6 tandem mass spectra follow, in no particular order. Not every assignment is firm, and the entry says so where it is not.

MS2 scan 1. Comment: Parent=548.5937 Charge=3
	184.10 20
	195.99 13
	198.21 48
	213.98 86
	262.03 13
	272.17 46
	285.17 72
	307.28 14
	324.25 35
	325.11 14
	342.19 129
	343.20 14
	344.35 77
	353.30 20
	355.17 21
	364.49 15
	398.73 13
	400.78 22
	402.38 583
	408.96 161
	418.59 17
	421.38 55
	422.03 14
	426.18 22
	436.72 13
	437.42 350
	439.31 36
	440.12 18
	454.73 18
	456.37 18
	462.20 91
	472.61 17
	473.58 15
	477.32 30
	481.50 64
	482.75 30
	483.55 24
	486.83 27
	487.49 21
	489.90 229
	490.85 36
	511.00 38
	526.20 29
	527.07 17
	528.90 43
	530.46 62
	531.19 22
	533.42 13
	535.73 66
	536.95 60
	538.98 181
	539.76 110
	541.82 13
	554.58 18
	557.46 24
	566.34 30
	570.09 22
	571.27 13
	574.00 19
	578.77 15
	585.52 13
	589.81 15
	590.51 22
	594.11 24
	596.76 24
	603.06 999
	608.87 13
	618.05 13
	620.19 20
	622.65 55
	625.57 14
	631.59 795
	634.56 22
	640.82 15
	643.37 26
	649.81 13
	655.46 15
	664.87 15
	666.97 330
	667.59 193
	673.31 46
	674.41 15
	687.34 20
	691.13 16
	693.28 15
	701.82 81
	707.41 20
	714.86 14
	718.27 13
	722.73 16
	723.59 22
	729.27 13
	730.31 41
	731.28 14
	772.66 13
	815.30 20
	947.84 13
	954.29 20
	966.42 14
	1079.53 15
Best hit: SGS[Phospho]AGPSFGPPRPPPR
Estimated probability: 65%
Runners-up: S[Phospho]GSAGPSFGPPRPPPR (prob. 35%)
Measured neutral mass: 1642.759 Da
Interpreted peaks (best match):
| m/z | ion |
|---|---|
| 213.98 | b3-H3PO4 |
| 272.17 | y2 |
| 285.17 | b4-H3PO4 |
| 342.19 | b5-H3PO4 |
| 402.38 | y11³⁺ |
| 408.96 | y7²⁺ |
| 437.42 | y8²⁺ |
| 511.00 | y9²⁺ |
| 526.20 | b7-H3PO4 |
| 603.06 | y11²⁺ |
| 631.59 | y12²⁺ |
| 666.97 | y13²⁺ |
| 673.31 | b8-H3PO4 |
| 674.41 | b8-H3PO4 13C |
| 701.82 | y14-H3PO4²⁺ |

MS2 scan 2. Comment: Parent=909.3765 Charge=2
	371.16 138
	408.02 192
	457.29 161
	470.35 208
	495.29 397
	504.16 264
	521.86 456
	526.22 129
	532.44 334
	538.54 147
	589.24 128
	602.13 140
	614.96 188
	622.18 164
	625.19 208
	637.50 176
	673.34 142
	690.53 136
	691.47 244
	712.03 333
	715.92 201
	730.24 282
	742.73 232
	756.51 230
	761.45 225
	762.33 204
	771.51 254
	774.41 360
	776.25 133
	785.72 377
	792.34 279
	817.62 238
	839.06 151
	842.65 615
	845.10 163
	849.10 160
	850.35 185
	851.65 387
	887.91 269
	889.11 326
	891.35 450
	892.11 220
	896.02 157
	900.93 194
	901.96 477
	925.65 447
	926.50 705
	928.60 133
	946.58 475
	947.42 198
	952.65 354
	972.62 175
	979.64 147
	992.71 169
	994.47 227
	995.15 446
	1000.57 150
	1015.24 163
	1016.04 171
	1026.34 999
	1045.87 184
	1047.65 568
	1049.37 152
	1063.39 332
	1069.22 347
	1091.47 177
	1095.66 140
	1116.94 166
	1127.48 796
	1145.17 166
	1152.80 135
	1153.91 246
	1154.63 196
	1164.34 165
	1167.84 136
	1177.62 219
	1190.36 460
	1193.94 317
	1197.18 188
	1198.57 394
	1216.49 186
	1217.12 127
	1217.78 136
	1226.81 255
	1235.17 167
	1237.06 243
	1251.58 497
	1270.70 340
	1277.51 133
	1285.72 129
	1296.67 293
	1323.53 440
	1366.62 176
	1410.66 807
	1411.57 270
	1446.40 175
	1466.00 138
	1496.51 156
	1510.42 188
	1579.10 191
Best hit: [Gln->pyro-Glu]-QQPASPVT[Phospho]PEVVSDADD
Estimated probability: 75%
Runners-up: [Gln->pyro-Glu]-QQPASPVTPEVVS[Phospho]DADD (prob. 15%); [Gln->pyro-Glu]-QQPAS[Phospho]PVTPEVVSDADD (prob. 5%)
Measured neutral mass: 1816.738 Da
Interpreted peaks (best match):
| m/z | ion |
|---|---|
| 495.29 | b5 |
| 673.34 | b7-H2O |
| 691.47 | b7 |
| 774.41 | b8-H3PO4 |
| 946.58 | y9 |
| 947.42 | y9 13C |
| 1000.57 | b10-H3PO4 |
| 1127.48 | y10 |
| 1285.72 | b13-H3PO4 |
| 1296.67 | b12 |
| 1323.53 | y12 |
| 1366.62 | b13-NH3 |
| 1410.66 | y13 |
| 1411.57 | y13 13C |

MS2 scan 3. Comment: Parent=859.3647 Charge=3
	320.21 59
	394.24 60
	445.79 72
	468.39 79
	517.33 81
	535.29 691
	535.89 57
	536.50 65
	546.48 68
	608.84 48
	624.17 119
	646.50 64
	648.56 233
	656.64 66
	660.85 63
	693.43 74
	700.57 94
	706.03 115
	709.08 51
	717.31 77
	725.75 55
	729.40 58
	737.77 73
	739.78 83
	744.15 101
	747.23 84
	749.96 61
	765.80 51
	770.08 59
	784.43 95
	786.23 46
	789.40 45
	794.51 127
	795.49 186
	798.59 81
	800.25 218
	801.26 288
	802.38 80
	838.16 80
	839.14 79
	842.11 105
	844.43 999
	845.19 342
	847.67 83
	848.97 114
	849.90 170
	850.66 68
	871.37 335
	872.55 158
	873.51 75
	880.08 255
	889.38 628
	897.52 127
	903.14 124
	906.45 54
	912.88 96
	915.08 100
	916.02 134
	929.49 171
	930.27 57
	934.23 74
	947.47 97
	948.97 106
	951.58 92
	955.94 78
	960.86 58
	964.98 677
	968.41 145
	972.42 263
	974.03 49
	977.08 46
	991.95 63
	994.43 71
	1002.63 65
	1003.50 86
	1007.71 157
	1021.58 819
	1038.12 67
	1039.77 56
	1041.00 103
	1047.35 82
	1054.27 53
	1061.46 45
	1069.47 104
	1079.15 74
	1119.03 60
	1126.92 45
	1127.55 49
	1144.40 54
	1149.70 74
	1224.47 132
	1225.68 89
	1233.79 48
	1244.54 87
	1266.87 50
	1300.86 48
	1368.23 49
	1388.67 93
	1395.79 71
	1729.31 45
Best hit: GSGSGSGAWAAPSDDS[Phospho]EEEALPPPPK
Estimated probability: 45%
Runners-up: GSGSGSGAWAAPS[Phospho]DDSEEEALPPPPK (prob. 45%)
Measured neutral mass: 2575.072 Da
Interpreted peaks (best match):
| m/z | ion |
|---|---|
| 517.33 | y5-H2O |
| 535.29 | y5 |
| 648.56 | y6 |
| 747.23 | b9 |
| 800.25 | b17²⁺ or b10-H2O |
| 844.43 | y15²⁺ |
| 880.08 | y16²⁺ |
| 889.38 | b11 |
| 929.49 | b19²⁺ |
| 955.94 | b20-H2O²⁺ |
| 964.98 | b20²⁺ |
| 968.41 | b12-H2O |
| 972.42 | b21-H3PO4²⁺ |
| 1021.58 | b21²⁺ |
| 1069.47 | b23-H3PO4²⁺ |
| 1144.40 | y22²⁺ |
| 1388.67 | y12 |

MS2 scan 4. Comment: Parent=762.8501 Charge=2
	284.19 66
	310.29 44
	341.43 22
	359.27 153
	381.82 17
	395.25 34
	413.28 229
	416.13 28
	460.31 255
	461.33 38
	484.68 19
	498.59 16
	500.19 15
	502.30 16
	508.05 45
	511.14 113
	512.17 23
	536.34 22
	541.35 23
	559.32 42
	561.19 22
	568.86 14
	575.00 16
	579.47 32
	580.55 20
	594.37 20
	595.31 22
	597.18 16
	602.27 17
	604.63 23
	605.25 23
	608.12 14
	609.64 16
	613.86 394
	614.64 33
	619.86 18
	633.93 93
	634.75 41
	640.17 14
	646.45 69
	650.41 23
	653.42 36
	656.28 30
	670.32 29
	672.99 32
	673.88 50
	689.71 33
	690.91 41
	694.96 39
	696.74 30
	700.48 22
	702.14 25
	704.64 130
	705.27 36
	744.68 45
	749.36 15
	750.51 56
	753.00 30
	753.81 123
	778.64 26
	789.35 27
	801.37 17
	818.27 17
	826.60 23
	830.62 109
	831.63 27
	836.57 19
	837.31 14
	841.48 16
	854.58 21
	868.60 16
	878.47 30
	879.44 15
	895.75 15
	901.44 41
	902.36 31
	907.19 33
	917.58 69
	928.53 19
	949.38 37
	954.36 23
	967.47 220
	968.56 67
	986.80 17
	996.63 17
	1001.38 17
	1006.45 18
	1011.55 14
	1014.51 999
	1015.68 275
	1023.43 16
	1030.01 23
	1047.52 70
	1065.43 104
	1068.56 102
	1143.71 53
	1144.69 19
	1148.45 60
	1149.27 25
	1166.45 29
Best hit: SLT[Phospho]EPSPSSVTPSR
Estimated probability: 75%
Runners-up: S[Phospho]LTEPSPSSVTPSR (prob. 25%)
Measured neutral mass: 1523.686 Da
Interpreted peaks (best match):
| m/z | ion |
|---|---|
| 284.19 | b3-H3PO4 |
| 359.27 | y3 |
| 413.28 | b4-H3PO4 |
| 460.31 | y4 |
| 461.33 | y4 13C |
| 511.14 | b4 |
| 512.17 | b4 13C |
| 541.35 | y5-H2O |
| 559.32 | y5 |
| 613.86 | y12-H3PO4²⁺ |
| 646.45 | y6 |
| 753.81 | precursor-H2O²⁺ |
| 830.62 | y8 |
| 831.63 | y8 13C |
| 917.58 | y9 |
| 967.47 | b10-H3PO4 |
| 968.56 | b10-H3PO4 13C |
| 1014.51 | y10 |
| 1015.68 | y10 13C |
| 1047.52 | b10-H2O |
| 1065.43 | b10 |
| 1068.56 | b11-H3PO4 |
| 1143.71 | y11 |
| 1144.69 | y11 13C |
| 1148.45 | b11-H2O |
| 1149.27 | b11-H2O 13C |
| 1166.45 | b11 |

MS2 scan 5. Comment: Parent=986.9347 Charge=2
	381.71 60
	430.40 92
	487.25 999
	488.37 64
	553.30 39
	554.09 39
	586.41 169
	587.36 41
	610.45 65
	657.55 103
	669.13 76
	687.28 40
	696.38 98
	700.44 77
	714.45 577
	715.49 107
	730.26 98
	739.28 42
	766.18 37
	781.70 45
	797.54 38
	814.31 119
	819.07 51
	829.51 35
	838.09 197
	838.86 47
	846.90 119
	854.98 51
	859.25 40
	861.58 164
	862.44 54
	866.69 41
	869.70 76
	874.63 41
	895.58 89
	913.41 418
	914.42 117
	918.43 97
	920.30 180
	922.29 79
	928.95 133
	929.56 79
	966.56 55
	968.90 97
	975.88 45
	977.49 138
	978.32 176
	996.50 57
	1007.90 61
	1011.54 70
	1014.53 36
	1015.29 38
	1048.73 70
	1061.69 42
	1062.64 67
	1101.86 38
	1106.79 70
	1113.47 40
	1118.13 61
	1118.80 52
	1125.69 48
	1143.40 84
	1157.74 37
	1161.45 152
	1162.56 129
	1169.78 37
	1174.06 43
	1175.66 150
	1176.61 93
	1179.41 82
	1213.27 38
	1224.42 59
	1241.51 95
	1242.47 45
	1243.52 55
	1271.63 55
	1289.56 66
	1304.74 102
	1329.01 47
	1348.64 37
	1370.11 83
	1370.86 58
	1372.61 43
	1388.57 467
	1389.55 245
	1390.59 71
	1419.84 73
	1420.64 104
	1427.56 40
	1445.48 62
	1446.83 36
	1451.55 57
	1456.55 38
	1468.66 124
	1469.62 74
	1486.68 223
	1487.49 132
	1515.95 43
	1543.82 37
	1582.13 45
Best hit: S[Phospho]LGSEDEGGVTFGAVGPTGR
Estimated probability: 90%
Runners-up: SLGS[Phospho]EDEGGVTFGAVGPTGR (prob. 10%)
Modifications: phosphorylation on S1
Chemical formula: C79H126N23O34P
Theoretical neutral mass: 1971.8575 Da
Intensity explained: 62%
Measured neutral mass: 1971.855 Da
Interpreted peaks (best match):
| m/z | ion |
|---|---|
| 430.40 | y4 |
| 487.25 | y5 |
| 488.37 | y5 13C |
| 586.41 | y6 |
| 587.36 | y6 13C |
| 657.55 | y7 |
| 696.38 | y8-H2O |
| 700.44 | b7-H3PO4 |
| 714.45 | y8 |
| 715.49 | y8 13C |
| 814.31 | b9-H3PO4 |
| 838.09 | y18-H2O²⁺ |
| 846.90 | y18²⁺ |
| 861.58 | y9 |
| 862.44 | y9 13C |
| 913.41 | b10-H3PO4 |
| 914.42 | b10-H3PO4 13C |
| 978.32 | precursor-H2O²⁺ |
| 1011.54 | b10 |
| 1014.53 | b11-H3PO4 |
| 1061.69 | y11 |
| 1118.80 | y12 |
| 1157.74 | y13-H2O |
| 1161.45 | b12-H3PO4 |
| 1162.56 | b12-H3PO4 13C |
| 1175.66 | y13 |
| 1176.61 | y13 13C |
| 1241.51 | b12-H2O |
| 1242.47 | b12-H2O 13C |
| 1289.56 | b14-H3PO4 |
| 1304.74 | y14 |
| 1388.57 | b15-H3PO4 |
| 1389.55 | b15-H3PO4 13C |
| 1419.84 | y15 |
| 1468.66 | b15-H2O |
| 1469.62 | b15-H2O 13C |
| 1486.68 | b15 |
| 1487.49 | b15 13C |
| 1543.82 | b16 |

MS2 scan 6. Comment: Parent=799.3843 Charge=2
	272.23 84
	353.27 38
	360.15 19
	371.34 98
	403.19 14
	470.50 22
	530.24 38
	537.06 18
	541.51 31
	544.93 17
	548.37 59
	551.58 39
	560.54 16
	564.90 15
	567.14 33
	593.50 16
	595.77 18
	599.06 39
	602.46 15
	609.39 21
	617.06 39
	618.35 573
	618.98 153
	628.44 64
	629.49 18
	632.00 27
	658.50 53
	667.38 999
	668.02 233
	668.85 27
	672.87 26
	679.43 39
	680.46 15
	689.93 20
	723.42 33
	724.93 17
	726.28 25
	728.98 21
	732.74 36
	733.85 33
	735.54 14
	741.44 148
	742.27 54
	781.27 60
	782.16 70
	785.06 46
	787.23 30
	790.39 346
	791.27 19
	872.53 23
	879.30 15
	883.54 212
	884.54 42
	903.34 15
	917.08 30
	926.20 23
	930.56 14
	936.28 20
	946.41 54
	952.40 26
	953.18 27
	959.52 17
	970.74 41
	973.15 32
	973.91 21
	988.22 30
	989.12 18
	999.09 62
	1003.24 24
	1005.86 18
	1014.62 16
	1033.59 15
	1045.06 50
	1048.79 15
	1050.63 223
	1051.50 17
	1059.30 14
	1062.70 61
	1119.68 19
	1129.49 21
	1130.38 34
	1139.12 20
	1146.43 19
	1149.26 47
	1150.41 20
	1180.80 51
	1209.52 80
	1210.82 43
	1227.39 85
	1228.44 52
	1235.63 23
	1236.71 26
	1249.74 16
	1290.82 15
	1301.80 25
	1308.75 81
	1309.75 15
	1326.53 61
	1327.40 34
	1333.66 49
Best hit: YTPSVS[Phospho]PSASAVVPR
Estimated probability: 95%
Modifications: phosphorylation on S6
Chemical formula: C67H109N18O25P
Theoretical neutral mass: 1596.7549 Da
Intensity explained: 59%
Measured neutral mass: 1596.754 Da
Interpreted peaks:
| m/z | ion |
|---|---|
| 272.23 | y2 |
| 353.27 | y3-H2O |
| 371.34 | y3 |
| 470.50 | y4 |
| 530.24 | b5-H2O |
| 541.51 | y5 |
| 548.37 | b5 |
| 618.35 | y13-H3PO4²⁺ |
| 618.98 | y12²⁺ |
| 628.44 | y6 |
| 629.49 | y6 13C |
| 667.38 | y13²⁺ |
| 790.39 | precursor-H2O²⁺ |
| 872.53 | b9-H3PO4 |
| 883.54 | y9 |
| 884.54 | y9 13C |
| 952.40 | b9-H2O |
| 959.52 | b10-H3PO4 |
| 1050.63 | y10 |
| 1129.49 | b12-H3PO4 |
| 1209.52 | b12-H2O |
| 1227.39 | b12 |
| 1228.44 | b12 13C |
| 1235.63 | y13-H3PO4 |
| 1236.71 | y12 |
| 1308.75 | b13-H2O |
| 1309.75 | b13-H2O 13C |
| 1333.66 | y13 |

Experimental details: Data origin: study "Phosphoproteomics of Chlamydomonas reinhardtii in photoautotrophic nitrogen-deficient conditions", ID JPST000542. The study asks which phosphorylation events depend on the kinase TAR1 in Chlamydomonas reinhardtii under photoautotrophic nitrogen-deficient conditions with air containing 5% CO2. Wild type, the tar1-1 mutant and a third line (C1, probably a complemented line) were sampled at 0, 0.5 and 6 h, with four replicates each, for phosphoproteomics. Digest: trypsin. Run on LTQ Orbitrap. Low-resolution MS/MS; allow 0.5 m/z on fragment masses.